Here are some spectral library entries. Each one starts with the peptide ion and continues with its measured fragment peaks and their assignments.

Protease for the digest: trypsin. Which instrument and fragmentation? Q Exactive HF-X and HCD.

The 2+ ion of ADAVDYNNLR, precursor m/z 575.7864
<peaks>
110.073	35
120.082	69
129.104	141
130.088	44
133.045	63
136.077	75 Imm-Y
141.068	90
143.120	180 internal AV-CO
147.115	77
159.079	115 a2
171.115	86 internal AV
175.121	112 y1
186.126	65
187.074	336 b2
204.137	51
212.106	37
230.117	50 a3
240.101	42 b3-H2O
258.112	559 b3
261.159	54
267.113	39
286.143	61 internal DAV
311.175	165
318.181	167
329.186	96
402.252	47 y3
431.267	68
488.289	397
516.296	125 y4
567.776	62
601.375	307
650.300	47
679.361	329 y5
700.448	36
777.370	36 y6-NH3
794.389	999 y6
893.458	262 y7
896.446	38
934.262	61
964.496	125 y8
</peaks>
Assignment confidence: 99%